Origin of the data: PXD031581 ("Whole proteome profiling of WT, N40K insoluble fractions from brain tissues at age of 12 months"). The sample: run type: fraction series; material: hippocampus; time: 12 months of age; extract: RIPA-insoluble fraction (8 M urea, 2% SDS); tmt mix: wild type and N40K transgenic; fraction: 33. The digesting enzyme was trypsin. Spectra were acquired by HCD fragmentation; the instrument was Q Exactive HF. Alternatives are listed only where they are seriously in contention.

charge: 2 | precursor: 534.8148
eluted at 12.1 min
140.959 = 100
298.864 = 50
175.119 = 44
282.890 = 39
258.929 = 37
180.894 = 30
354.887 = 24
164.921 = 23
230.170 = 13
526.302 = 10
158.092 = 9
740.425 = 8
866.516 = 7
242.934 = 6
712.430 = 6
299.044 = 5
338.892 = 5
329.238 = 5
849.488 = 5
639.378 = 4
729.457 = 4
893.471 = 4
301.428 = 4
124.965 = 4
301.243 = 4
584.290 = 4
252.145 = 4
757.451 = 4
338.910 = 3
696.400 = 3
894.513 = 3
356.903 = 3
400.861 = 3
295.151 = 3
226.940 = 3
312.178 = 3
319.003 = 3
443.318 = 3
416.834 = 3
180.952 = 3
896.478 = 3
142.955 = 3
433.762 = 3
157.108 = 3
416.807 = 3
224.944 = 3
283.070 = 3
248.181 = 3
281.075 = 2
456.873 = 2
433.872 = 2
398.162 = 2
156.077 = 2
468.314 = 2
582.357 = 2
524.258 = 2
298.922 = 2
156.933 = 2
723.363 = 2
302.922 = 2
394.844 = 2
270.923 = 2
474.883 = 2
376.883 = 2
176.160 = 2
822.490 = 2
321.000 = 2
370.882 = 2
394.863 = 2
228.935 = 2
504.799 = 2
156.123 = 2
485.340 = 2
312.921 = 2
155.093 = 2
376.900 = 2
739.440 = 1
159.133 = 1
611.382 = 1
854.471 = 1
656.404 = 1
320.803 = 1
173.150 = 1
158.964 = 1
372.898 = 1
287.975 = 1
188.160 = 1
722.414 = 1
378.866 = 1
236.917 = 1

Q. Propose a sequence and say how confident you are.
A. [TMT6plex]-VRGGGTHR
Estimated confidence: 0.98
Competing matches: none in contention

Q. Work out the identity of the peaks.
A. 157.108 (y1-H2O+) | 158.092 (y1-NH3+) | 175.119 (y1+) | 230.170 (whole tag) | 295.151 (y2-NH3+) | 301.243 (a1+) | 312.178 (y2+) | 329.238 (b1+) | 468.314 (b2-NH3+) | 485.340 (b2+) | 526.302 (parent-NH3++) | 582.357 (b4-NH3+) | 584.290 (y6+) | 639.378 (b5-NH3+) | 656.404 (b5+) | 723.363 (y7-NH3+) | 729.457 (a6+) | 739.440 (b6-H2O+) | 740.425 (b6-NH3+) | 757.451 (b6+) | 866.516 (a7+) | 894.513 (b7+)

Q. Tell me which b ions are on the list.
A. b1, b2, b5, b6 and b7.

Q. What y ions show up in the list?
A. y1, y2 and y6.

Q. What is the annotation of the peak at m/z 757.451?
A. m/z 757.451 is labelled b6+, which refers to the first 6 residues (VRGGGT), charge 1+.